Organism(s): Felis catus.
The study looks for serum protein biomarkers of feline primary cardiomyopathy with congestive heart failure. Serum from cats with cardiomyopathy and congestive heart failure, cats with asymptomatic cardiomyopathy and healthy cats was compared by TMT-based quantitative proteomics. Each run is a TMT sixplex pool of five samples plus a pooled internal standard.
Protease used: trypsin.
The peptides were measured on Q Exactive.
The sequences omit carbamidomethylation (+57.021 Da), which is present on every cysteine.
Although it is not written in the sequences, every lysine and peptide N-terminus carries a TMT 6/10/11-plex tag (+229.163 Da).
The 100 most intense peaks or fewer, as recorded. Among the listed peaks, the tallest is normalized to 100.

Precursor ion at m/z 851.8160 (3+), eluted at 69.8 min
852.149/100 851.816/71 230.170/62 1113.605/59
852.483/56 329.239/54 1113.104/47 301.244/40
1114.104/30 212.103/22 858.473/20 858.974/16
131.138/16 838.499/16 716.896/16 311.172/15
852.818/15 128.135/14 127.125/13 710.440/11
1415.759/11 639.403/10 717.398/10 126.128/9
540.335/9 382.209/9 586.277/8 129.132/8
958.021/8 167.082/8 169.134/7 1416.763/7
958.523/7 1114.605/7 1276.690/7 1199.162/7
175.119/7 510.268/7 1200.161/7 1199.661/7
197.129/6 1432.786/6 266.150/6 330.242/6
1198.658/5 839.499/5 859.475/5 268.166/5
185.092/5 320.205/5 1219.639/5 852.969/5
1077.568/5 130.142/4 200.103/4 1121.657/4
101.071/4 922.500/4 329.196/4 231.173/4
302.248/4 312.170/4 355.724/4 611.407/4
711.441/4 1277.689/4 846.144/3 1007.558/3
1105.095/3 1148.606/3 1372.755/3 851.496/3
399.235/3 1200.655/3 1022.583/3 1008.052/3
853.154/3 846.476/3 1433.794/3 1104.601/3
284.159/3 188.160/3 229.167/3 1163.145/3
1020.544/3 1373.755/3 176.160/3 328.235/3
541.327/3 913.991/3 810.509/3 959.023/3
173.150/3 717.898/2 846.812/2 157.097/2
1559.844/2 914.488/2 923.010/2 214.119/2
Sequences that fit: {"VPNVAQPSVPVAAGPVVRPCPGR": "high, 99%"}
PTMs: only the fixed ones; Calculated mass: 2552.4212 Da; Explained intensity: 78%; Species: Felis catus
Peak annotations: 101.071 imm. Q, 126.128 reporter ion, 127.125 reporter ion, 128.135 reporter ion, 129.132 reporter ion, 130.142 reporter ion, 131.138 reporter ion, 157.097 internal-PS-CO, 167.082 internal-PS-H2O, 169.134 internal-VP-CO, 175.119 y(1), 185.092 internal-PS, 197.129 internal-VP, 200.103 internal-AQ, 212.103 internal-PN, 214.119 internal-NV, 230.170 intact tag, 231.173 intact tag 13C, 266.150 internal-PSV-H2O, 268.166 internal-PVA, 284.159 internal-PSV, 301.244 a(1), 302.248 a(1) 13C, 311.172 internal-PNV, 312.170 y(3)-NH3, 329.196 y(3), 329.239 b(1), 330.242 b(1) 13C, 382.209 internal-PNVA, 510.268 internal-PNVAQ, 540.335 b(3), 586.277 y(5), 611.407 a(4), 639.403 b(4), 710.440 b(5), 711.441 b(5) 13C, 716.896 y(14) 2+, 717.398 y(14) 2+ 13C, 717.898 y(14) 2+ 13C2, 810.509 a(6), 838.499 b(6), 839.499 b(6) 13C, 846.144 parent-NH3 3+, 846.476 parent-NH3 3+ 13C, 846.812 parent-NH3 3+ 13C2, 851.816 parent 3+, 852.149 parent 3+ 13C, 852.483 parent 3+ 13C2, 852.818 parent 3+ 13C3, 858.473 y(17) 2+, 858.974 y(17) 2+ 13C, 859.475 y(17) 2+ 13C2, 913.991 y(18)-NH3 2+, 914.488 y(18)-NH3 2+ 13C, 922.500 y(18) 2+, 923.010 y(18) 2+ 13C, 958.021 y(19) 2+, 958.523 y(19) 2+ 13C, 959.023 y(19) 2+ 13C2, 1007.558 y(20) 2+, 1008.052 y(20) 2+ 13C, 1020.544 y(9)-NH3, 1022.583 b(8), 1077.568 y(10)-NH3, 1121.657 b(9), 1148.606 y(11)-NH3, 1219.639 y(12)-NH3, 1415.759 y(14)-NH3, 1416.763 y(14)-NH3 13C, 1432.786 y(14), 1433.794 y(14) 13C